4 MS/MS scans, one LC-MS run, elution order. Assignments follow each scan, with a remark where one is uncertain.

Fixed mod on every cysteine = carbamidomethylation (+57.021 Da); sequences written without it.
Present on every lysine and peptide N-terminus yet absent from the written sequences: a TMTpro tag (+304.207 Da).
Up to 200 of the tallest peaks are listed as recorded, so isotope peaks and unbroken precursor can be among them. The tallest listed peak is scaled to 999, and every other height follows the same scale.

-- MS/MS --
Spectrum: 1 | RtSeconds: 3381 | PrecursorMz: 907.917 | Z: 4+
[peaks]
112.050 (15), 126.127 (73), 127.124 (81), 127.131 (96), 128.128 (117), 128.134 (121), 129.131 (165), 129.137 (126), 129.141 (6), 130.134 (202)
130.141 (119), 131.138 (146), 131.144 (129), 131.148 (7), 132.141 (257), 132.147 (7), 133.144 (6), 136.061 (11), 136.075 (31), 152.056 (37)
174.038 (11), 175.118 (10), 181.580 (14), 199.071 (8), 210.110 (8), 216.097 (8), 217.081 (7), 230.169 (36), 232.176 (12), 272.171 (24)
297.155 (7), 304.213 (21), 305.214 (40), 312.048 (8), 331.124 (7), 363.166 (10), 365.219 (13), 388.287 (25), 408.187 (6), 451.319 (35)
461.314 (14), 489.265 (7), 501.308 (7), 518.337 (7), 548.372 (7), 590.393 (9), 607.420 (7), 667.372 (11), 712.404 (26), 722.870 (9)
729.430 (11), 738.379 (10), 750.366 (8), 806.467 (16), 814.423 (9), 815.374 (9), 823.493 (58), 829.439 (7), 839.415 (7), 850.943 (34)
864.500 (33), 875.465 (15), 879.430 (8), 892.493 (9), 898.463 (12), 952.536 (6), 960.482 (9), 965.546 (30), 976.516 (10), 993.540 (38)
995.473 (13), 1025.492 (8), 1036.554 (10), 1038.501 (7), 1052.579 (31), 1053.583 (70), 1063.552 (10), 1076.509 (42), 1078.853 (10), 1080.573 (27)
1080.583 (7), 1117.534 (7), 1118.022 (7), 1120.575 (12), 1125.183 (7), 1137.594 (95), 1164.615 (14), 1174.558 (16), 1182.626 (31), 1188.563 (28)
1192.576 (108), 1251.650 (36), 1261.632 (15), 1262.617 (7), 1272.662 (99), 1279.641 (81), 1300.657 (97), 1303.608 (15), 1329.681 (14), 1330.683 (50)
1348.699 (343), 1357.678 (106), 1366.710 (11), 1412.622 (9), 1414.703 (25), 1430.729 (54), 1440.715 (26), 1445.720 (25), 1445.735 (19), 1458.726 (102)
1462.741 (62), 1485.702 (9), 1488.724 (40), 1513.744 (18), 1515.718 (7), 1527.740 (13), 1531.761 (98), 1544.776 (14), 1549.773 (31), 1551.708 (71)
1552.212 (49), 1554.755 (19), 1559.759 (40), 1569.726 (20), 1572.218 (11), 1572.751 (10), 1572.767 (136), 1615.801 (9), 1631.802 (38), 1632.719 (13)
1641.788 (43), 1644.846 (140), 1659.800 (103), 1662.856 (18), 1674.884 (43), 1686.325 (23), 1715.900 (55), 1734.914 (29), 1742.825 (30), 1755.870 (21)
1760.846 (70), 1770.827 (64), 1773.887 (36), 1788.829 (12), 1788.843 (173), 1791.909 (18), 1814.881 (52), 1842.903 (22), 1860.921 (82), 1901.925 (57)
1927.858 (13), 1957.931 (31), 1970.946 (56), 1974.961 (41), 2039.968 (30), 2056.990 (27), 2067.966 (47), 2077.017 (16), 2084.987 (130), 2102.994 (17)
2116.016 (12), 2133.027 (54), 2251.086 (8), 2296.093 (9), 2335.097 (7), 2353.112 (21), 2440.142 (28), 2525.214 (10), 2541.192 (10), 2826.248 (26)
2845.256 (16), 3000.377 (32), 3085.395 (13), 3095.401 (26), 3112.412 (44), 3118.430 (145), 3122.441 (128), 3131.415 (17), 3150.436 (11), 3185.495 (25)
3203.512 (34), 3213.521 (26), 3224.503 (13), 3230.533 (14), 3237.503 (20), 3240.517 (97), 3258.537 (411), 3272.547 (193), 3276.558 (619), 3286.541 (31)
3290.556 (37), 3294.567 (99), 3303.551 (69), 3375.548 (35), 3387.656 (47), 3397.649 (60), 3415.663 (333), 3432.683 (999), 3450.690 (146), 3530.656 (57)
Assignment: RGPNYTSGYGTNSELS(ph)NPS(ph)ETESERK, 0.90 or RGPNYTSGYGTNS(ph)ELSNPS(ph)ETESERK, 0.10
Same sequence; the site is what is uncertain.
Taxon: Mus musculus | Order not fixed by the main ion series: P3-N4, S16-S19, S23-E24
Assignments (top candidate):
451.319  y1
607.420  y2
304.213  y2 2+
823.493  y4
952.536  y5
1053.583  y6
1182.626  y7
461.314  b1
518.337  b2
729.430  b4
365.219  b4 2+
892.493  b5
993.540  b6
1080.573  b7
1137.594  b8
1300.657  b9
1357.678  b10
1458.726  b11
1572.767  b12
1659.800  b13
1788.843  b14
1901.925  b15
590.393  y2-NH3
806.467  y4-NH3
1036.554  y6-NH3
1164.615  y7-H2O
1251.650  y8-H3PO4
1348.699  y9-H3PO4
1462.741  y10-H3PO4
815.374  y11-H3PO4 2+
1742.825  y12-H3PO4
501.308  b2-NH3
712.404  b4-NH3
875.465  b5-NH3
976.516  b6-NH3
1063.552  b7-NH3
1120.575  b8-NH3
1440.715  b11-H2O
1554.755  b12-H2O
1641.788  b13-H2O
1770.827  b14-H2O
1970.946  b16-H3PO4
2084.987  b17-H3PO4
864.500  a5
965.546  a6
1052.579  a7
1272.662  a9
1329.681  a10
1430.729  a11
1544.776  a12
1631.802  a13
1760.846  a14
331.124  int NSE
136.075  Imm-Y
305.214  tag ion
126.127  reporter
127.124  reporter
127.131  reporter
128.128  reporter
128.134  reporter
129.131  reporter
129.137  reporter
129.141  reporter
130.134  reporter
130.141  reporter
131.138  reporter
131.144  reporter
131.148  reporter
132.141  reporter
132.147  reporter
133.144  reporter

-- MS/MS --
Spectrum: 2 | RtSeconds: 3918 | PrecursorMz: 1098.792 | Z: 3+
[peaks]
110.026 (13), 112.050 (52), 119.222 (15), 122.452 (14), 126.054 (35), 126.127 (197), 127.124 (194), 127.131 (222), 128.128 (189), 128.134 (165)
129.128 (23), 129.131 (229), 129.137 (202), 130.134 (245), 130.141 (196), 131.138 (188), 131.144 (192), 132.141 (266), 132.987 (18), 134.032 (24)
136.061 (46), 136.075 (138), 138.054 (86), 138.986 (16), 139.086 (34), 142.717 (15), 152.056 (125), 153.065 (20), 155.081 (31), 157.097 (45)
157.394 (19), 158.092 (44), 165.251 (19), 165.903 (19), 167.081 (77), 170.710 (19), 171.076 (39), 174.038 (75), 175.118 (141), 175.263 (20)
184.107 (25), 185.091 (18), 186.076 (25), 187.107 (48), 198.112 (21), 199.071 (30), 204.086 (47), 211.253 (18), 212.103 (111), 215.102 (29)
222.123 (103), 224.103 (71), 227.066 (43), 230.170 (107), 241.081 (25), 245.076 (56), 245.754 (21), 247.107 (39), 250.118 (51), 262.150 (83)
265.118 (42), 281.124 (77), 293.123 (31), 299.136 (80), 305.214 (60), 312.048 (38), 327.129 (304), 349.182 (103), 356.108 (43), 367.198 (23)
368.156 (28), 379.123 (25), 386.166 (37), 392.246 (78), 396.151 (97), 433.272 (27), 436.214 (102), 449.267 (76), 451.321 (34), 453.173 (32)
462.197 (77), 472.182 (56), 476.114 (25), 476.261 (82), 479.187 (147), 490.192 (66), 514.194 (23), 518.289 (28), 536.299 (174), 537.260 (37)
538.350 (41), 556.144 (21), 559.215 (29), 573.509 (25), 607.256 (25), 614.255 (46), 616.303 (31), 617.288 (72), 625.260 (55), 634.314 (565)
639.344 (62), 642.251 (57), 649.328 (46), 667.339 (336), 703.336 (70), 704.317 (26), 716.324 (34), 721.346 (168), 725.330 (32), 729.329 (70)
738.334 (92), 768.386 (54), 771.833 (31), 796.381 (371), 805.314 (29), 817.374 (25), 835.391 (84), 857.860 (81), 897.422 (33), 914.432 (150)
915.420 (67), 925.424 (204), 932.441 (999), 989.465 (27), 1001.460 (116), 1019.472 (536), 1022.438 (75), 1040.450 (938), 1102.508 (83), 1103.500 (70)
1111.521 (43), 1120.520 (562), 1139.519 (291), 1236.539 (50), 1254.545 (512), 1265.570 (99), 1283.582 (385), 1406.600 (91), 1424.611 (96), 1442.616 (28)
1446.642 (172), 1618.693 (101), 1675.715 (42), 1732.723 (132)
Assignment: SGSMEEDVDTS(ph)PGGDYYTSPNSPTSSSR, 0.95 or SGSMEEDVDT(ph)SPGGDYYTSPNSPTSSSR, 0.05
Same sequence; the site is what is uncertain.
Taxon: Mus musculus | Order not fixed by the main ion series: T10-P12, G14-D15
Assignments (top candidate):
175.118  y1
262.150  y2
349.182  y3
436.214  y4
537.260  y5
634.314  y6
721.346  y7
835.391  y8
932.441  y9
1019.472  y10
1120.520  y11
1283.582  y12
1446.642  y13
1618.693  y15
1675.715  y16
392.246  b1
449.267  b2
536.299  b3
667.339  b4
796.381  b5
925.424  b6
1040.450  b7
1139.519  b8
1254.545  b9
158.092  y1-NH3
616.303  y6-H2O
617.288  y6-NH3
703.336  y7-H2O
704.317  y7-NH3
817.374  y8-H2O
914.432  y9-H2O
915.420  y9-NH3
1001.460  y10-H2O
1102.508  y11-H2O
1265.570  y12-H2O
518.289  b3-H2O
649.328  b4-H2O
1022.438  b7-H2O
1236.539  b9-H2O
1424.611  b11-H3PO4
639.344  a4
768.386  a5
1111.521  a8
155.081  int PG
157.097  int SP-CO
167.081  int SP-H2O
184.107  int PN-CO
185.091  int SP
187.107  int DV-CO
212.103  int PN
215.102  int DV
227.066  int ED-H2O
245.076  int ED
247.107  int YT-H2O
265.118  int YT
281.124  int SPN-H2O
299.136  int SPN
327.129  int PGGD
386.166  int SPNS
490.192  int PGGDY
136.075  Imm-Y
305.214  tag ion
126.127  reporter
127.124  reporter
127.131  reporter
128.128  reporter
128.134  reporter
129.128  reporter
129.131  reporter
129.137  reporter
130.134  reporter
130.141  reporter
131.138  reporter
131.144  reporter
132.141  reporter

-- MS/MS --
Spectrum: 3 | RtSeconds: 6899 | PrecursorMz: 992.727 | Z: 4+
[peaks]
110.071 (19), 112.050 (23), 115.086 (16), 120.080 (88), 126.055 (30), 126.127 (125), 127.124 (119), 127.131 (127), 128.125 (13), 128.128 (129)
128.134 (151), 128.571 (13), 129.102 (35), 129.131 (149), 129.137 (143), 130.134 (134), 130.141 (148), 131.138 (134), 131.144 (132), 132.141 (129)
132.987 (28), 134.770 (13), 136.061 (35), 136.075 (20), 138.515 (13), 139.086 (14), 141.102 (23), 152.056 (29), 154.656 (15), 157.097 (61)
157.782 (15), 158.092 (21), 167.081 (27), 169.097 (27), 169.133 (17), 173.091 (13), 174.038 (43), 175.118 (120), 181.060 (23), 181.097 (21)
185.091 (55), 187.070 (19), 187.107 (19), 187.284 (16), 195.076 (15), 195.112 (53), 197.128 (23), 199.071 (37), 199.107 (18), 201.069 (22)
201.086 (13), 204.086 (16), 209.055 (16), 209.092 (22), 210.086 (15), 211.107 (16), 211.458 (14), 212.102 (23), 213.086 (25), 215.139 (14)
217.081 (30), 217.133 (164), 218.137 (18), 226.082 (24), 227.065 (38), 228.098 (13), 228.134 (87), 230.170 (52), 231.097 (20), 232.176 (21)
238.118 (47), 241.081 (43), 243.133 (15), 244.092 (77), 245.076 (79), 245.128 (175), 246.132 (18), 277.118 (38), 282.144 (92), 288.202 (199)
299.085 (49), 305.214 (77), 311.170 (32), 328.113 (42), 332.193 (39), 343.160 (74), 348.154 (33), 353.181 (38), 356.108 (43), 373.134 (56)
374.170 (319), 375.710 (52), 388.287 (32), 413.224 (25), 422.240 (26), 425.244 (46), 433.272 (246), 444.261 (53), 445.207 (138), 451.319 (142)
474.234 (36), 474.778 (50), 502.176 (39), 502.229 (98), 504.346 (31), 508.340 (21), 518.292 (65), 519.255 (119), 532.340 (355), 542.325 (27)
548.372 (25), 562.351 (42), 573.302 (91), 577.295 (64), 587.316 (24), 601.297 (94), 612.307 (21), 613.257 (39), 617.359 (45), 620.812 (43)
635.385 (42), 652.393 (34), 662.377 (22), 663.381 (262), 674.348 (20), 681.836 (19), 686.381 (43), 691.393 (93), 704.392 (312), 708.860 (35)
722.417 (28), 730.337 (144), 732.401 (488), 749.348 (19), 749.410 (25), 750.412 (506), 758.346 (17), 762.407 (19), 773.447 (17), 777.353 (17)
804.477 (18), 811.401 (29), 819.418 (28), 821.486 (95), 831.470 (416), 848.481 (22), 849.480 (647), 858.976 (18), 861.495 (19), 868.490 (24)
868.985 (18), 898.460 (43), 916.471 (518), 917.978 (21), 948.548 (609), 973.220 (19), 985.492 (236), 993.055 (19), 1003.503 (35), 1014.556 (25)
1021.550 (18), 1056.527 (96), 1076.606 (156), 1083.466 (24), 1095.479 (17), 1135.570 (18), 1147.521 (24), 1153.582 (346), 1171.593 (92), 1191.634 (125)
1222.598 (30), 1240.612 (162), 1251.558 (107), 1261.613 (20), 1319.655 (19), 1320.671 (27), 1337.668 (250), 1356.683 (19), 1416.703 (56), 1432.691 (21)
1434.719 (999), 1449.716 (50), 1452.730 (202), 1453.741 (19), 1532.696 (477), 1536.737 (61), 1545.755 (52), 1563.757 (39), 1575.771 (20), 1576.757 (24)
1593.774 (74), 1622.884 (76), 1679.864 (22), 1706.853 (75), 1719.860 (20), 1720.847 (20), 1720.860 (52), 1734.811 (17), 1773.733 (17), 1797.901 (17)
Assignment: QVMSVVQDEESGLPFEAGVEPPSPAS(ph)PDSVTELR, 0.99
Taxon: Mus musculus | Order not fixed by the main ion series: P14-E20, P21-S23, P24-A25, T31-E32
Assignments:
175.118  y1
288.202  y2
518.292  y4
617.359  y5
704.392  y6
819.418  y7
916.471  y8
1083.466  y9
1251.558  y11
1532.696  y14
433.272  b1
532.340  b2
663.381  b3
750.412  b4
849.480  b5
948.548  b6
1076.606  b7
1191.634  b8
1320.671  b9
1449.716  b10
1536.737  b11
1593.774  b12
1706.853  b13
158.092  y1-NH3
686.381  y6-H2O
898.460  y8-H2O
985.492  y9-H3PO4
1056.527  y10-H3PO4
1153.582  y11-H3PO4
577.295  y11-H3PO4 2+
1240.612  y12-H3PO4
620.812  y12-H3PO4 2+
1337.668  y13-H3PO4
1434.719  y14-H3PO4
1563.757  y15-H3PO4
1719.860  y17-H3PO4
732.401  b4-H2O
831.470  b5-H2O
1432.691  b10-NH3
1575.771  b12-H2O
1576.757  b12-NH3
504.346  a2
635.385  a3
722.417  a4
821.486  a5
129.102  int GV-CO
141.102  int PA-CO
157.097  int GV
167.081  int PS-H2O
169.097  int PA
173.091  int EA-CO
185.091  int PS
187.107  int SV
195.112  int PP
199.071  int ES-H2O
201.086  int EA
213.086  int PD
215.139  int EL-CO
217.081  int ES
217.133  int PF-CO
227.065  int DE-H2O
228.134  int VQ
231.097  int TE
243.133  int EL
244.092  int QD
245.076  int DE
245.128  int PF
277.118  int FE
282.144  int PPS
343.160  int VQD
348.154  int FEA
353.181  int PSPA
373.134  int QDE
374.170  int PFE
445.207  int PFEA
502.176  int QDEE
502.229  int PFEAG
601.297  int PFEAGV
120.080  Imm-F
305.214  tag ion
126.127  reporter
127.124  reporter
127.131  reporter
128.125  reporter
128.128  reporter
128.134  reporter
129.131  reporter
129.137  reporter
130.134  reporter
130.141  reporter
131.138  reporter
131.144  reporter
132.141  reporter
218.137  int PF-CO iso1
246.132  int PF iso1

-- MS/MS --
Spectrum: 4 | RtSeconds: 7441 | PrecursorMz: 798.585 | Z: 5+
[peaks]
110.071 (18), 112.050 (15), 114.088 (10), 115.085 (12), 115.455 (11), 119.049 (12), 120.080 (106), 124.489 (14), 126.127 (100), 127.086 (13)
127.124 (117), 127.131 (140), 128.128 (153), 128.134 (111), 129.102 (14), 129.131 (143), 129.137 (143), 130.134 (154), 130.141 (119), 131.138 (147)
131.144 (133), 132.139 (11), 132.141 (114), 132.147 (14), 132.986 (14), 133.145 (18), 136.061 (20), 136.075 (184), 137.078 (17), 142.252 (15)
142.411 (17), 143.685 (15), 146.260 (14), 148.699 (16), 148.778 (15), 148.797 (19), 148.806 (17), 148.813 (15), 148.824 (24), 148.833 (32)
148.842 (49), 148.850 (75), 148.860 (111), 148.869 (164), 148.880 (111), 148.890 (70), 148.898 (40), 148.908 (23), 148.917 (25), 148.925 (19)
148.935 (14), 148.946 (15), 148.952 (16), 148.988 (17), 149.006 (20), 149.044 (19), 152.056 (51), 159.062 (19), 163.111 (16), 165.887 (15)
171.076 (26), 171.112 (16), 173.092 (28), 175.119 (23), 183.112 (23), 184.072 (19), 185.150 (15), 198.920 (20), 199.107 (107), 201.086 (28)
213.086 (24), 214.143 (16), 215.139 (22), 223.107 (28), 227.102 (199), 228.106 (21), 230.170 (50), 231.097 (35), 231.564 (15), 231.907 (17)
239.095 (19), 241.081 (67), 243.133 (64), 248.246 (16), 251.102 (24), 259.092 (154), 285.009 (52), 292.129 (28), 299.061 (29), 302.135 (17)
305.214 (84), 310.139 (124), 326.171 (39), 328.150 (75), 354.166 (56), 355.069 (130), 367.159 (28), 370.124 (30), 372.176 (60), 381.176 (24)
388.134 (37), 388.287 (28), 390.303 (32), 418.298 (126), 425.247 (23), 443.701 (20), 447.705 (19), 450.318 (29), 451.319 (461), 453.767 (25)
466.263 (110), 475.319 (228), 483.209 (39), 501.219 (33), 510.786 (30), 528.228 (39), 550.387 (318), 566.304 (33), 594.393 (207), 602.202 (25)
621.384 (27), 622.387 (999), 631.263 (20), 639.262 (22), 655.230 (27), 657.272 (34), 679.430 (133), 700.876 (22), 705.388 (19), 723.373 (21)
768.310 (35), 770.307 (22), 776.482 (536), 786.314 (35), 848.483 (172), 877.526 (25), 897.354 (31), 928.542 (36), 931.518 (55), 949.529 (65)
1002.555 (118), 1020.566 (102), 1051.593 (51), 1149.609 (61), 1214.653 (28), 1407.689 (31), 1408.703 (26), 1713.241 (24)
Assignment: IGFPETAEEELEEIASENS(ph)DSIYSSTPEVK, 0.35 or IGFPETAEEELEEIAS(ph)ENSDSIYSSTPEVK, 0.30 or IGFPETAEEELEEIASENSDS(ph)IYSSTPEVK, 0.30
Same sequence; the site is what is uncertain.
Taxon: Mus musculus
Assignments (top candidate):
451.319  y1
550.387  y2
679.430  y3
776.482  y4
877.526  y5
1051.593  y7
1214.653  y8
418.298  b1
475.319  b2
622.387  b3
848.483  b5
949.529  b6
1020.566  b7
1149.609  b8
1407.689  b10
931.518  b6-H2O
1002.555  b7-H2O
390.303  a1
594.393  a3
171.112  int TP-CO
173.092  int TA
199.107  int TP
201.086  int AE
213.086  int ET-H2O
215.139  int EL-CO
223.107  int YS-CO
227.102  int PE
231.097  int ET
241.081  int EE-H2O
243.133  int EL
251.102  int YS
259.092  int EE
302.135  int ETA
310.139  int PET-H2O
326.171  int PEV
328.150  int PET
354.166  int EEL-H2O
370.124  int EEE-H2O
372.176  int EEL
388.134  int EEE
501.219  int EEEL
528.228  int PETAE
657.272  int PETAEE
120.080  Imm-F
136.075  Imm-Y
305.214  tag ion
126.127  reporter
127.124  reporter
127.131  reporter
128.128  reporter
128.134  reporter
129.131  reporter
129.137  reporter
130.134  reporter
130.141  reporter
131.138  reporter
131.144  reporter
132.139  reporter
132.141  reporter
132.147  reporter
133.145  reporter
137.078  Imm-Y iso1
228.106  int PE iso1
1408.703  b10 iso1

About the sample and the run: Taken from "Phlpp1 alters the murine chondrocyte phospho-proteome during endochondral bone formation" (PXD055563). Sampled organism(s): Mus musculus. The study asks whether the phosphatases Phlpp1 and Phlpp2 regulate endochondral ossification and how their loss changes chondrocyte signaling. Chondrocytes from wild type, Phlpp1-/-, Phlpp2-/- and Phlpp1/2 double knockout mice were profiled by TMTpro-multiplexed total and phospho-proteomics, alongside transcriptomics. Experimental condition: material: chondrocytes; extract: phosphopeptide enriched (Fe-NTA); fraction: 01. Digestion enzyme: trypsin. MS/MS acquired on Orbitrap Fusion Lumos.